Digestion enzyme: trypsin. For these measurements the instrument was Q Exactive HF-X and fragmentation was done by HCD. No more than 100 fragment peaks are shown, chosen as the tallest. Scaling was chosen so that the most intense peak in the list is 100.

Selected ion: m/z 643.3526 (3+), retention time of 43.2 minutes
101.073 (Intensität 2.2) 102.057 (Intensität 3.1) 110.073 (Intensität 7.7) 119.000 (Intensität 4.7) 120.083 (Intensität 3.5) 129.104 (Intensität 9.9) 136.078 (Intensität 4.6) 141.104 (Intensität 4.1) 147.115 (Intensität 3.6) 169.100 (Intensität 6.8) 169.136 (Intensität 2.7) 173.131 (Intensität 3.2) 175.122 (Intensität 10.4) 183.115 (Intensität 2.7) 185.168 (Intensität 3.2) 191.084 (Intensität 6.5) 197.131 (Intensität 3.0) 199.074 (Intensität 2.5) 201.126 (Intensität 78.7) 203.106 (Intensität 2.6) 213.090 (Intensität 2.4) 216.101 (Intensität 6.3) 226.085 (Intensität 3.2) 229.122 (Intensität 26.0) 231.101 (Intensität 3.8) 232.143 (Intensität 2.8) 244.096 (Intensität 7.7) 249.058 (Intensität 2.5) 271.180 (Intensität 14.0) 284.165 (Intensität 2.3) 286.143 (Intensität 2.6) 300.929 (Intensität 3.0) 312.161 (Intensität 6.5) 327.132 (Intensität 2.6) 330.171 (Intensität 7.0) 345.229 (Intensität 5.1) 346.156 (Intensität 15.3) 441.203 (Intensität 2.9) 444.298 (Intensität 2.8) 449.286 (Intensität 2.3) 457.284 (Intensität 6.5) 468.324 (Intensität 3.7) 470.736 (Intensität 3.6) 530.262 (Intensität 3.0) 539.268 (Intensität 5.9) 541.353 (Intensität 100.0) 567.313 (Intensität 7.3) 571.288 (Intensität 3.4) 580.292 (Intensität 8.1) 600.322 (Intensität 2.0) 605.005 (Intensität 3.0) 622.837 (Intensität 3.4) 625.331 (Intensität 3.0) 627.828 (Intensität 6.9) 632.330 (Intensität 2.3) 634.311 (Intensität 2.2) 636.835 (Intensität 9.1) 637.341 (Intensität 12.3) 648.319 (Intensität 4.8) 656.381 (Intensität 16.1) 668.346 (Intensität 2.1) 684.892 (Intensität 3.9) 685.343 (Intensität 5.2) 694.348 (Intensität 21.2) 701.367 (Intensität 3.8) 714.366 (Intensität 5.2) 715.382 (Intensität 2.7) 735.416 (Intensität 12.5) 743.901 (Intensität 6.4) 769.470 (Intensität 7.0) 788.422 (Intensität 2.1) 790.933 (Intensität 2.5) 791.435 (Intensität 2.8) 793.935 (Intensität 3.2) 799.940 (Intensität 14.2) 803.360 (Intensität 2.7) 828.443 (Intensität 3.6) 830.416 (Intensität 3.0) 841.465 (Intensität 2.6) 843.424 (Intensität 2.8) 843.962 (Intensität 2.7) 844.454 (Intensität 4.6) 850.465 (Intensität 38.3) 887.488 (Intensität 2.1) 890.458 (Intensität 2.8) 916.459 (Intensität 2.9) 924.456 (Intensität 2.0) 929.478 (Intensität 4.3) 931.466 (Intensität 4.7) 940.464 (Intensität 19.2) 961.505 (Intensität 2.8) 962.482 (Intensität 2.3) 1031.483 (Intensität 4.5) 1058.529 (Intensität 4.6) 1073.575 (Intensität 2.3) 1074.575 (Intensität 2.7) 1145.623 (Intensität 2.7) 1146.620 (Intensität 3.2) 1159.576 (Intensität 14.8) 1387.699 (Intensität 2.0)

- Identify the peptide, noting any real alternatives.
  DLTETAREDKLDPVIGR
ID confidence: high, 99%

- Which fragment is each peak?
  - imm(E), 102.057
- int PV-CO, 169.136
- y1, 175.122
- int PV, 197.131
- a2, 201.126
- int TE-CO, 203.106
- int DP, 213.090
- b2, 229.122
- int TE, 231.101
- y2, 232.143
- y5++, 271.180
- b3-H2O, 312.161
- b3, 330.171
- y3, 345.229
- b4-H2O, 441.203
- y4, 444.298
- y8++, 449.286
- y5, 541.353
- y15+++, 567.313
- b10-H2O++, 571.288
- b10++, 580.292
- y16+++, 605.005
- b11-H2O++, 627.828
- b11++, 636.835
- precursor-H2O+++, 637.341
- y6, 656.381
- y12++, 684.892
- b12-H2O++, 685.343
- b12++, 694.348
- y13++, 735.416
- y7, 769.470
- y14-H2O++, 790.933
- y14-H2O++ isotope, 791.435
- y14++, 799.940
- y15-H2O++, 841.465
- y15++, 850.465
- b8, 916.459
- b9, 1031.483
- b10, 1159.576
- b12, 1387.699